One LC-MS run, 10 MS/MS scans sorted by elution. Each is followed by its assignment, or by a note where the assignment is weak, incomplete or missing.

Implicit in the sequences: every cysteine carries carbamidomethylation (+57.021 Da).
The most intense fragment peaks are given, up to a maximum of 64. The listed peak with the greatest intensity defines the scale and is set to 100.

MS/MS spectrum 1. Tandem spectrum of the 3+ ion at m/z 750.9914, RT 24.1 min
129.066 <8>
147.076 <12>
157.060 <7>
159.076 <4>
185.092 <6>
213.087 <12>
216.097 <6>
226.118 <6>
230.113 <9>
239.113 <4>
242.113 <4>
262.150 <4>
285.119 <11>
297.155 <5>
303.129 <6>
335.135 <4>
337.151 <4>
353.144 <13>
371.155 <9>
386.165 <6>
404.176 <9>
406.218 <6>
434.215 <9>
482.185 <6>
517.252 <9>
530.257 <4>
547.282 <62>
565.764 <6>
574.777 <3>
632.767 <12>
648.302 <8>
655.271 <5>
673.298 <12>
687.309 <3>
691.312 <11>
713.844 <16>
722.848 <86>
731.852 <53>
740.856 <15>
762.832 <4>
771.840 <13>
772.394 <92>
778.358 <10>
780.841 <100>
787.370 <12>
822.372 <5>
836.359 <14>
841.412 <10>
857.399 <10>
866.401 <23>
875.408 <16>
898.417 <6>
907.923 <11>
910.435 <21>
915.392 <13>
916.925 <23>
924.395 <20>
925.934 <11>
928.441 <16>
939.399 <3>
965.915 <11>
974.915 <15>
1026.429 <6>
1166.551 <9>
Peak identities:
mz,ion
262.15,y2 +SR
547.28,y5 +PST
772.39,y7 +PQ
939.40,y8 +S[Phospho]
1026.43,y9 +S
632.77,y11(2+) +HT
780.84,y15(2+)
924.40,y18(2+) +GTE
974.92,y19(2+) +T
303.13,b3 +SSQ
404.18,b4 +T
530.26,y5-NH3
841.41,y8-H3PO4
928.44,y9-H3PO4
1166.55,y11-H3PO4
731.85,y15-H3PO4(2+)
771.84,y15-H2O(2+)
836.36,y16-H2O(2+)
875.41,y18-H3PO4(2+)
915.39,y18-H2O(2+)
925.93,y19-H3PO4(2+)
965.92,y19-H2O(2+)
157.06,b2-H2O
285.12,b3-H2O
386.17,b4-H2O
147.08,a2
129.07,internal-GA
159.08,internal-TG
185.09,internal-PS
216.10,internal-SQ
226.12,internal-PQ
230.11,internal-QT
239.11,internal-HT
297.16,internal-PGAA
434.22,internal-PGAAH
Interpretation: SSQTGTEPGAAHTSS[Phospho]PQPSTSR (prob. 90%)
Mods: phosphorylation on S15

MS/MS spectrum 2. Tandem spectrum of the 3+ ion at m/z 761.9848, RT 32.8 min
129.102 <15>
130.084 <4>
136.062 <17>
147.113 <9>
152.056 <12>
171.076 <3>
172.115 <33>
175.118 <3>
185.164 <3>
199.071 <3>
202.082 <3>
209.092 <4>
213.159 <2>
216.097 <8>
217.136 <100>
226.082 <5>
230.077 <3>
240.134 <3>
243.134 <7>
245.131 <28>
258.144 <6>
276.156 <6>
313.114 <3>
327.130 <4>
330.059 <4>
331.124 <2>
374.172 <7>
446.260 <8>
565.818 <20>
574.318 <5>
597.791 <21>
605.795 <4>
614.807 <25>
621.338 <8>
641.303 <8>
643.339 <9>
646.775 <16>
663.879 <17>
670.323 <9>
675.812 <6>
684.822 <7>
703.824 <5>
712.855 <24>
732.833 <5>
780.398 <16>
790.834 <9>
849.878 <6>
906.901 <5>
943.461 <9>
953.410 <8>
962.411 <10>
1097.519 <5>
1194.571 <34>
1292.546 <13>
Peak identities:
mz,ion
147.11,y1 +K
276.16,y2 +E
446.26,y4 +GL
574.32,y5 +Q
1292.55,y11
646.78,y11(2+)
790.83,y14(2+) +NSS
245.13,b2 +ML
374.17,b3 +E
129.10,y1-H2O
130.08,y1-NH3
258.14,y2-H2O
643.34,y6-H3PO4
780.40,y7-H3PO4
1097.52,y10-H3PO4
1194.57,y11-H3PO4
597.79,y11-H3PO4(2+)
641.30,y12-H3PO4(2+)
684.82,y13-H3PO4(2+)
849.88,y16-H3PO4(2+)
906.90,y17-H3PO4(2+)
217.14,a2
202.08,internal-NS
216.10,internal-NT
230.08,internal-DN
243.13,internal-LE
313.11,internal-NTD-H2O
331.12,internal-NTD
Interpretation: MLENTDNSSPSTEHS[Phospho]QGLEK (prob. 90%)
Mods: phosphorylation on S15

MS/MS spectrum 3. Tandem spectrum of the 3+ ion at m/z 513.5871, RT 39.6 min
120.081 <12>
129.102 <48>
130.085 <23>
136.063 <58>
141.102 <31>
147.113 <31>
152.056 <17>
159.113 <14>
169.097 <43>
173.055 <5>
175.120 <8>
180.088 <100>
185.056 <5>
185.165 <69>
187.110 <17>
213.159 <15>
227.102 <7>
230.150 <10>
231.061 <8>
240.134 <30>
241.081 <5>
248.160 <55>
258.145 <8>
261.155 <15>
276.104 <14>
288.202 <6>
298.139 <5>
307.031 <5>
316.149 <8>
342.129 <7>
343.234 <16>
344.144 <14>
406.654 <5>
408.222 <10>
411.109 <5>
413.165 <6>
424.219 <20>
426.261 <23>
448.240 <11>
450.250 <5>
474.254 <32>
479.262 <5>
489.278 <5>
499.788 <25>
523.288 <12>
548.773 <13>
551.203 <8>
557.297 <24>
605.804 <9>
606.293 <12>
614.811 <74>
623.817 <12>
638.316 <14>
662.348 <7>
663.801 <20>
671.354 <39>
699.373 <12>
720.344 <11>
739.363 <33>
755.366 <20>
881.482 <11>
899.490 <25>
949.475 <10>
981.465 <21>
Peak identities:
mz,ion
147.11,y1 +K
248.16,y2 +T
474.25,y4 +PE
548.77,y9(2+)
606.29,y10(2+) +D
663.80,y11(2+) +D
720.34,y12(2+) +L
213.16,b2 +VL
129.10,y1-H2O
130.09,y1-NH3
230.15,y2-H2O
699.37,y6-H3PO4
899.49,y8-H3PO4
450.25,y8-H3PO4(2+)
499.79,y9-H3PO4(2+)
557.30,y10-H3PO4(2+)
614.81,y11-H3PO4(2+)
671.35,y12-H3PO4(2+)
881.48,b8-NH3
185.17,a2
227.10,internal-PE
231.06,internal-DD
344.14,internal-LDD
Interpretation: VLDDVSIRS[Phospho]PETK (prob. 90%); VLDDVS[Phospho]IRSPETK (prob. 10%)
Positional isomers that this scan does not fully resolve.
Mods: phosphorylation on S9

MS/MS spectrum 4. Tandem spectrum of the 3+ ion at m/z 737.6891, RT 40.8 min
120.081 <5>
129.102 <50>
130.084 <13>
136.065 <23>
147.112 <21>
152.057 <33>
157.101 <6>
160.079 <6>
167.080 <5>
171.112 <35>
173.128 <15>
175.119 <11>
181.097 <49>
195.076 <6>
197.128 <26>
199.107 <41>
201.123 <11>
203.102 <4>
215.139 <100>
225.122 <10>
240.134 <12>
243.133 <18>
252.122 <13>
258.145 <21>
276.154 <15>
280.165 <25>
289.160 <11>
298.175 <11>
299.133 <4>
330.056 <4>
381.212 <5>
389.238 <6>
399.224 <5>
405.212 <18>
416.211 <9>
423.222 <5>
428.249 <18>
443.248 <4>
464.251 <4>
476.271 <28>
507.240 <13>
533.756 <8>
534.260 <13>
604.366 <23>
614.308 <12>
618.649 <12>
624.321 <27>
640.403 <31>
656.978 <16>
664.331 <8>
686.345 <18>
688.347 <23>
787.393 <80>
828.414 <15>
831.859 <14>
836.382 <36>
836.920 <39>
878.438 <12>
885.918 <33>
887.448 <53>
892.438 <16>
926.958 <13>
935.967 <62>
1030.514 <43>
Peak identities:
mz,ion
147.11,y1 +K
276.15,y2 +E
389.24,y3 +I
476.27,y4 +S
604.37,y5 +K
836.38,y14(2+)
885.92,y15(2+) +V
656.98,y17(3+) +PT
243.13,b2 +EL
129.10,y1-H2O
130.08,y1-NH3
258.15,y2-H2O
1030.51,y9-H3PO4
686.35,y12-H3PO4(2+)
787.39,y14-H3PO4(2+)
836.92,y15-H3PO4(2+)
887.45,y16-H3PO4(2+)
935.97,y17-H3PO4(2+)
225.12,b2-H2O
423.22,b4-H2O
215.14,a2
171.11,internal-PT-CO
173.13,internal-TV-CO
181.10,internal-PT-H2O
199.11,internal-PT
201.12,internal-TV
203.10,internal-TT
280.17,internal-PTV-H2O
298.18,internal-PTV
399.22,internal-PTVT
416.21,internal-VTTN
Interpretation: ELPTVTTNVQNS[Phospho]QDKSIEK (prob. 99%)
Mods: phosphorylation on S12

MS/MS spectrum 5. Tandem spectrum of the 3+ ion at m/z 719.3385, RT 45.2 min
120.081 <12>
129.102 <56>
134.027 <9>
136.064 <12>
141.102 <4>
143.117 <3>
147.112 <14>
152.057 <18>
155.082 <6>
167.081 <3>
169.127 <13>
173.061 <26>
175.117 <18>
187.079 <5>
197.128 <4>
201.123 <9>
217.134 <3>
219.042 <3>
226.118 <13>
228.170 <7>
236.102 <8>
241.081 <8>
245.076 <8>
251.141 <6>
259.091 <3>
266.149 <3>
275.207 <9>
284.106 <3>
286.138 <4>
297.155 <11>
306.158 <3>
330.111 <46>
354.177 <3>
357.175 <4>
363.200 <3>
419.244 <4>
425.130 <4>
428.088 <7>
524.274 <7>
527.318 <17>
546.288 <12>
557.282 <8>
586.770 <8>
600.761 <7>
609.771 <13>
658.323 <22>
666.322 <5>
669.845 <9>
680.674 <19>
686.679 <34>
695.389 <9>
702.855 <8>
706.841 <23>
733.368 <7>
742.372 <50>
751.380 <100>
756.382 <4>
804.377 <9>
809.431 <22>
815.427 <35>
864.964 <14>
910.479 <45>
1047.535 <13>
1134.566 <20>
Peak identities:
mz,ion
175.12,y1 +R
306.16,y2 +M
419.24,y3 +L
695.39,y5 +YL
809.43,y6 +N
910.48,y7 +T
1047.54,y8 +H
524.27,y8(2+)
1134.57,y9 +S
702.86,y12(2+) +AQA
751.38,y13(2+) +P
815.43,y14(2+) +K
864.96,y15(2+) +V
428.09,b3 +S[Phospho]ME
658.32,y11-H2O(2+)
742.37,y13-H2O(2+)
330.11,b3-H3PO4
557.28,b5-H3PO4
686.68,precursor-H3PO4(3+)
228.17,internal-VK
297.16,internal-PAQ
Interpretation: S[Phospho]MEVKPAQASHTNYLLMR (prob. 99%)
Mods: phosphorylation on S1

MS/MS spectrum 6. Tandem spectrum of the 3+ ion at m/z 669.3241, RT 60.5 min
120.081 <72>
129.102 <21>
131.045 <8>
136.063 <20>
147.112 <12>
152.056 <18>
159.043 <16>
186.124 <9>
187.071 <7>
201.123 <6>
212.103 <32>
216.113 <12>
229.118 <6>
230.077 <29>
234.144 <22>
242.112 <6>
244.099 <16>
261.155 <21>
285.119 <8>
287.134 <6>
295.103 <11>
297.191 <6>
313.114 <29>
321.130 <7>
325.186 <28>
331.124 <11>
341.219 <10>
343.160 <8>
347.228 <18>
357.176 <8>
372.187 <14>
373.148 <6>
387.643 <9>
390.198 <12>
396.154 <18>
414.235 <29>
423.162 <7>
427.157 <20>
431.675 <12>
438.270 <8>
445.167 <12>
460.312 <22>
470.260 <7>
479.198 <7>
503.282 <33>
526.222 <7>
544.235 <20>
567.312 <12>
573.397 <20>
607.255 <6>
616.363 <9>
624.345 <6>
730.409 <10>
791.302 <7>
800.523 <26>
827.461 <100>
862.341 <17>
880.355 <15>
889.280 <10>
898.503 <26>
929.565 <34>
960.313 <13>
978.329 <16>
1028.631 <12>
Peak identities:
mz,ion
147.11,y1 +K
234.14,y2 +S
347.23,y3 +L
460.31,y4 +L
573.40,y5 +L
800.52,y7 +NL
929.57,y8 +E
1028.63,y9 +V
978.33,b9
129.10,y1-H2O
321.13,b3-H3PO4
479.20,b5-H3PO4
607.26,b6-H3PO4
889.28,b8-H2O
880.36,b9-H3PO4
960.31,b9-H2O
287.13,internal-SAQ
313.11,internal-QDS-H2O
331.12,internal-QDS
341.22,internal-NLL
343.16,internal-VEN
357.18,internal-ENL
470.26,internal-ENLL
Interpretation: S[Phospho]NHSAQDSAVENLLLLSK (prob. 70%); SNHS[Phospho]AQDSAVENLLLLSK (prob. 30%)
Positional isomers that this scan does not fully resolve.

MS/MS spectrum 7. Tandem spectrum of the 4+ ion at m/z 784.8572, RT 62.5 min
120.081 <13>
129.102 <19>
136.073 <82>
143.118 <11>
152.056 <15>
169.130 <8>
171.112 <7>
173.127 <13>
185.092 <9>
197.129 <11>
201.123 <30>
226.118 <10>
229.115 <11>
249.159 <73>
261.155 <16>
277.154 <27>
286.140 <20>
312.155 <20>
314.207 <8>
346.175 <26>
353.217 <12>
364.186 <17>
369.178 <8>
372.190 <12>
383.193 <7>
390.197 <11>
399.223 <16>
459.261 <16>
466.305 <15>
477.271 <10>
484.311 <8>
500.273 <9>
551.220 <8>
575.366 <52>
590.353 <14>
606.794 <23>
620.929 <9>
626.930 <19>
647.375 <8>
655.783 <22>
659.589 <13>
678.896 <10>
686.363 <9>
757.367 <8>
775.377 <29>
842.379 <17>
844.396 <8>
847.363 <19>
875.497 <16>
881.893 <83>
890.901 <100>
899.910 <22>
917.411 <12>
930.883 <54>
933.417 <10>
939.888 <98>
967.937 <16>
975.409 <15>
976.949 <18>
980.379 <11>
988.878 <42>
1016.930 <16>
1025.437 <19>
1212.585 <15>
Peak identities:
mz,ion
261.16,y2 +NK
390.20,y3 +E
775.38,y6 +PCK
655.78,y10(2+)
988.88,y16(2+)
659.59,y16(3+)
277.15,b2 +LY
364.19,b3 +S
477.27,b4 +L
590.35,b5 +L
647.38,b6 +G
129.10,y1-H2O
372.19,y3-H2O
757.37,y6-H2O
844.40,y7-H3PO4
1212.59,y10-H3PO4
606.79,y10-H3PO4(2+)
939.89,y16-H3PO4(2+)
975.41,y17-H3PO4(2+)
346.18,b3-H2O
459.26,b4-H2O
249.16,a2
143.12,internal-LG-CO
171.11,internal-LG
173.13,internal-SL-CO
185.09,internal-PS
201.12,internal-SL
286.14,internal-GID
314.21,internal-SLL
399.22,internal-LGID
136.07,imm. Y
Interpretation: LYSLLGIDLTAPSNNSS[Phospho]PRDS[Phospho]PCKENK (prob. 80%); LYSLLGIDLTAPS[Phospho]NNSSPRDS[Phospho]PCKENK (prob. 10%); LYSLLGIDLTAPSNNS[Phospho]SPRDS[Phospho]PCKENK (prob. 5%)
Positional isomers that this scan does not fully resolve.

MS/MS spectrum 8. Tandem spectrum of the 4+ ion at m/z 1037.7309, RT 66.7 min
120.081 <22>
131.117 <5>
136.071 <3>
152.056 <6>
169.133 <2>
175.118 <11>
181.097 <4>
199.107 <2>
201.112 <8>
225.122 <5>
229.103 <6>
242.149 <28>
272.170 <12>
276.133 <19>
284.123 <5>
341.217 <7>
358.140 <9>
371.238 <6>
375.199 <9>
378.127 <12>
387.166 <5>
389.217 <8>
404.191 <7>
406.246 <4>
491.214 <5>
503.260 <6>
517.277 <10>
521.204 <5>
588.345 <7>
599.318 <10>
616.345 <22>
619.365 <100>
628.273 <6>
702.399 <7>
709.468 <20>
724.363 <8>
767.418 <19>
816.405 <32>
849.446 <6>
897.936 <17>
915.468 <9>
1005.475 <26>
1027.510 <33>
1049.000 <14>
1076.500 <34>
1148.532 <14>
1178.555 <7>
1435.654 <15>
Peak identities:
mz,ion
175.12,y1 +R
619.37,y5
724.36,y12(2+)
816.41,y14(2+) +PS
897.94,y15(2+) +Y
1076.50,y18(2+) +PME
242.15,b2 +LQ
389.22,b3 +F
517.28,b4 +Q
616.35,b5 +V
702.40,y6-H3PO4
767.42,y14-H3PO4(2+)
1027.51,y18-H3PO4(2+)
225.12,b2-NH3
599.32,b5-NH3
588.35,a5
181.10,internal-PT-H2O
199.11,internal-PT
276.13,internal-QF
284.12,internal-PEG
358.14,internal-PME
375.20,internal-FQV
404.19,internal-QFQ
503.26,internal-QFQV
521.20,internal-PMEY
628.27,internal-PEGLCA
120.08,imm. F
Interpretation: LQFQVPEGLCASS[Phospho]PTLTSPMEYPSPVNSLHT[Phospho]PPLHR (prob. 35%); LQFQVPEGLCASSPTLTS[Phospho]PMEYPSPVNSLHT[Phospho]PPLHR (prob. 30%); LQFQVPEGLCAS[Phospho]SPTLTSPMEYPSPVNSLHT[Phospho]PPLHR (prob. 10%)
Positional isomers that this scan does not fully resolve.

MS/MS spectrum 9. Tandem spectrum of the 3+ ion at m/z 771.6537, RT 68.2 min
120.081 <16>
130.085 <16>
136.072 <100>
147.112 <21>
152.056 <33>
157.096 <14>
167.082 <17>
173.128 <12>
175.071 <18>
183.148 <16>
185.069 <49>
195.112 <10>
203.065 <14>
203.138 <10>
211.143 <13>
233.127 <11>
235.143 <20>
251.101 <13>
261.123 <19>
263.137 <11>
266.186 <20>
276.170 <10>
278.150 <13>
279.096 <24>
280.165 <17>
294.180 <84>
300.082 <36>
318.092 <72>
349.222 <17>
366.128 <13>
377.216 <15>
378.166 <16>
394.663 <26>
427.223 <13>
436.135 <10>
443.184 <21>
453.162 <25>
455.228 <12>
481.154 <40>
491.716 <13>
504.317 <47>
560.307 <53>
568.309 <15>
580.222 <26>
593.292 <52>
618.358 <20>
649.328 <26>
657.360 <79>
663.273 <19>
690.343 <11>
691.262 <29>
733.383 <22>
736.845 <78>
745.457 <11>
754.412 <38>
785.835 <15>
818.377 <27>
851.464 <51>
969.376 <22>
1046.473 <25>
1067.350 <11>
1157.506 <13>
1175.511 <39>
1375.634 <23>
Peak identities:
mz,ion
147.11,y1 +K
294.18,y2 +F
504.32,y4 +PI
618.36,y5 +N
733.38,y6 +D
785.84,y13(2+)
203.07,b2 +DS
318.09,b3 +D
481.15,b4 +Y
580.22,b5 +V
130.09,y1-NH3
276.17,y2-H2O
1046.47,y9-H3PO4
1175.51,y10-H3PO4
1375.63,y12-H3PO4
736.85,y13-H3PO4(2+)
818.38,y14-H3PO4(2+)
300.08,b3-H2O
175.07,a2
453.16,a4
366.13,internal-SDY
378.17,internal-DYV
120.08,imm. F
Interpretation: DSDYVYPSLES[Phospho]DEDNPIFK (prob. 95%)
Mods: phosphorylation on S11

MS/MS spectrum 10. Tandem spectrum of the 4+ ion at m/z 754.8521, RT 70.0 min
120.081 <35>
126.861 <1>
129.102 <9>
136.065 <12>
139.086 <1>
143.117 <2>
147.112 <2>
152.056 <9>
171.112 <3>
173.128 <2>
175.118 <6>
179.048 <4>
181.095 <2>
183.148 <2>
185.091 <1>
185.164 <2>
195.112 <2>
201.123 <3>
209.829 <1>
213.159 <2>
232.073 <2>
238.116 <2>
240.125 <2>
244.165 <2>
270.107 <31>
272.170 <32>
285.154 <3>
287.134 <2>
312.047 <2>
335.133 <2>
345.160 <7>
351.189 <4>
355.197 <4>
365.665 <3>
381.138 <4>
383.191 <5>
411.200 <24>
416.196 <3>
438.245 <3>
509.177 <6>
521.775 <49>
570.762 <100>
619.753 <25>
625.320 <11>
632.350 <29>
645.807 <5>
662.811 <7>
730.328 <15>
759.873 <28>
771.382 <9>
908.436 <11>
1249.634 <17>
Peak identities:
mz,ion
175.12,y1 +R
272.17,y2 +P
730.33,y6
365.67,y6(2+)
619.75,y10(2+)
171.11,b2 +GI
908.44,b8
1249.63,b11 +VLE
625.32,b11(2+)
759.87,b14(2+) +PGD
438.25,y4-H3PO4
632.35,y6-H3PO4
570.76,y10-H3PO4(2+)
143.12,a2
185.16,internal-IV-CO
195.11,internal-PP
213.16,internal-IV
270.11,internal-PGD
383.19,internal-PGDL
509.18,internal-PPFS[Phospho]
120.08,imm. F
Interpretation: GIKDDEHIVLEPGDLFPPFS[Phospho]PPPS[Phospho]PR (prob. 90%)
Mods: phosphorylation on S20 and phosphorylation on S24

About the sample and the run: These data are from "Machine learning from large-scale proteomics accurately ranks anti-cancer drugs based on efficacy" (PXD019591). Organism(s): Homo sapiens. Experimental condition: material: cancer cell line. Protein cleavage by trypsin. Instrument: Q Exactive Plus.